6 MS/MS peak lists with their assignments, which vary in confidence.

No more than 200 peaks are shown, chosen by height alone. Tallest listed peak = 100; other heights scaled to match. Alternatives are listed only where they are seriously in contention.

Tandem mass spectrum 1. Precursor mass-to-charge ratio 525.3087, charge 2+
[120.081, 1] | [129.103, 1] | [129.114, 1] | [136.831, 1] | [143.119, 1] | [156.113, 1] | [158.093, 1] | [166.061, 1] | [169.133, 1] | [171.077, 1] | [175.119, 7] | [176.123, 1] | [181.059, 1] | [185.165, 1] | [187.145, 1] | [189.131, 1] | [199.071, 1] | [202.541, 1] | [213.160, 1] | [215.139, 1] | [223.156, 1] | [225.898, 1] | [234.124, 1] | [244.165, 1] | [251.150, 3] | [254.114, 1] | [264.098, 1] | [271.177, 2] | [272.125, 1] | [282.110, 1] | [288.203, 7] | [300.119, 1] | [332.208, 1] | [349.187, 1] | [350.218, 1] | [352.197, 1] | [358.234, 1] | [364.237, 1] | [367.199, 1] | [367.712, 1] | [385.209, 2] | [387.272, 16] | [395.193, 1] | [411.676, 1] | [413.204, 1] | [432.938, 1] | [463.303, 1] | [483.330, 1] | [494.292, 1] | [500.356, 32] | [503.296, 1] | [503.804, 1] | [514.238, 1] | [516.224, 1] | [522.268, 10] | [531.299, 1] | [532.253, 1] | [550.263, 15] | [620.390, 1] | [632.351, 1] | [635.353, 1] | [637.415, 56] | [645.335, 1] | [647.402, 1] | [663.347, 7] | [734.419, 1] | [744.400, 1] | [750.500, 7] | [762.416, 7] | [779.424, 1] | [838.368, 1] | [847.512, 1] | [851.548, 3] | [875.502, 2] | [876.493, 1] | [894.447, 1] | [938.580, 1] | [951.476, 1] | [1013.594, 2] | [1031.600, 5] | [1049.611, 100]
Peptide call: YSGKNLVIR [strong, 85%]
Share of listed intensity explained: 69%
Species: Trichoplusia ni
Order taken from the database: Y1-N5
Annotated peaks:
- 175.119: y1
- 288.203: y2
- 387.272: y3
- 500.356: y4
- 550.263: b5
- 663.347: b6
- 762.416: b7
- 875.502: b8
- 158.093: y1-NH3
- 271.177: y2-NH3
- 483.330: y4-NH3
- 532.253: b5-H2O
- 645.335: b6-H2O
- 744.400: b7-H2O
- 522.268: a5
- 635.353: a6
- 734.419: a7
- 1049.611: p
- 129.114: imm. R
- 176.123: y1 iso1

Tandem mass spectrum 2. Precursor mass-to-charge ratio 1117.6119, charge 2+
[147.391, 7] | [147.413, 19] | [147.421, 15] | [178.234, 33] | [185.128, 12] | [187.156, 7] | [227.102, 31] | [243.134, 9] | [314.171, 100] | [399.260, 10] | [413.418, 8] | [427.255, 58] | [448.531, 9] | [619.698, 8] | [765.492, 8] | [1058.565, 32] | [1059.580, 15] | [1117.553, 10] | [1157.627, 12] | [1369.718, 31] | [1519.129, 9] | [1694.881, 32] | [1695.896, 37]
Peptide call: no confident match

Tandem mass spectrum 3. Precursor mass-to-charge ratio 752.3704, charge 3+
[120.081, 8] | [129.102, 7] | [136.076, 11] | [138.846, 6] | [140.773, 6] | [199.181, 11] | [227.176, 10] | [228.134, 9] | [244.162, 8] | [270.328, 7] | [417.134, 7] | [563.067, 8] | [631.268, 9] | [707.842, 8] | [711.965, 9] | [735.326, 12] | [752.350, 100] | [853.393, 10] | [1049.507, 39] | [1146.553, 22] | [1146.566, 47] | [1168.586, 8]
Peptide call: unidentified

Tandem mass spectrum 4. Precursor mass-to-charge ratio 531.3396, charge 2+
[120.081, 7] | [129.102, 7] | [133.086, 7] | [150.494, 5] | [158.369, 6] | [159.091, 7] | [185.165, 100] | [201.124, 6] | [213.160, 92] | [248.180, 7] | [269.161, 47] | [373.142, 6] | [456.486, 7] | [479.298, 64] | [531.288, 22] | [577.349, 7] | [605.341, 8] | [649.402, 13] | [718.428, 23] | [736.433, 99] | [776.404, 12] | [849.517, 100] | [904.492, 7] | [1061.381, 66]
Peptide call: no reliable match

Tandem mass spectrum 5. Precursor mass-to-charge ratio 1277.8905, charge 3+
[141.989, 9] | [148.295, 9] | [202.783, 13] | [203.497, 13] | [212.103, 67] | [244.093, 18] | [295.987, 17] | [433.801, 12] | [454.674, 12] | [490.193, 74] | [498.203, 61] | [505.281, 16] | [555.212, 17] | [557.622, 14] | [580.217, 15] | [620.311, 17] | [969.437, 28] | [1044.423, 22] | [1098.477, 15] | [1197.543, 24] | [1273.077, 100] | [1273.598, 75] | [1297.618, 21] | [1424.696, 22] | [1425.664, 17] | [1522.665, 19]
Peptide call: DQPNYDGPPGMDPEGALDTNWHQVVESFDDMNLK [weak, 60%]
Annotated peaks:
- 505.281: y4
- 620.311: y5
- 969.437: y8
- 1098.477: y9
- 1197.543: y10
- 1424.696: y12
- 1273.077: y22++
- 244.093: b2
- 490.193: int. PNYD
- 498.203: int. PPGMD

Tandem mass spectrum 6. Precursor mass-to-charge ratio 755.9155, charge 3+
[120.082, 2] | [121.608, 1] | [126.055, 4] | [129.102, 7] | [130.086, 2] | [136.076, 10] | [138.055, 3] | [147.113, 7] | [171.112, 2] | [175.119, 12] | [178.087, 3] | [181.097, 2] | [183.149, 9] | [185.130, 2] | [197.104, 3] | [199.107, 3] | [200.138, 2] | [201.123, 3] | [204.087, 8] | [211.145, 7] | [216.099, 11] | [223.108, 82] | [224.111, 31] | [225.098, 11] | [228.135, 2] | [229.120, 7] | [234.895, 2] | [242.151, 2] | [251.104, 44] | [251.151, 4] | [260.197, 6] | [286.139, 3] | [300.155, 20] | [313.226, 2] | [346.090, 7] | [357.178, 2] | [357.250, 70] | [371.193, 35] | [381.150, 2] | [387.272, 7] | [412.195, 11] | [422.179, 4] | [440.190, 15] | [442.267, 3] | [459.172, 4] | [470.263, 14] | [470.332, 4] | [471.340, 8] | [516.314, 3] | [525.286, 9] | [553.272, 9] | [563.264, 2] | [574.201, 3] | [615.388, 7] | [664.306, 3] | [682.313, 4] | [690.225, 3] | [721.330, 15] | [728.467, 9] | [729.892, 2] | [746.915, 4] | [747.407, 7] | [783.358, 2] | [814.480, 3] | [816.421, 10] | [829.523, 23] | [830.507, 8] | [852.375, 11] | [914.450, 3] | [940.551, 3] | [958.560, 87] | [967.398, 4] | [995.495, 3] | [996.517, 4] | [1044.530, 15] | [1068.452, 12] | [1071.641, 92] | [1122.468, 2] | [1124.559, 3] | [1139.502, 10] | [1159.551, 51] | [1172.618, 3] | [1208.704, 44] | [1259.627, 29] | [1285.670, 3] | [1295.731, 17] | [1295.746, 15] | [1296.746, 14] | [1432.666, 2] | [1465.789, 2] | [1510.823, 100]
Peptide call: unassigned

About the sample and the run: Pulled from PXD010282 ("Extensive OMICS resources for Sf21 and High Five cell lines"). Species in the dataset: Spodoptera frugiperda and Trichoplusia ni. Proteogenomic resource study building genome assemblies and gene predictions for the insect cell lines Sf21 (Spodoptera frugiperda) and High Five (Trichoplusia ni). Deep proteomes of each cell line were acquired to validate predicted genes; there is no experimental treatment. Cleaved with trypsin. Fragment m/z values are singly charged equivalents where a charge could be assigned, and as recorded otherwise.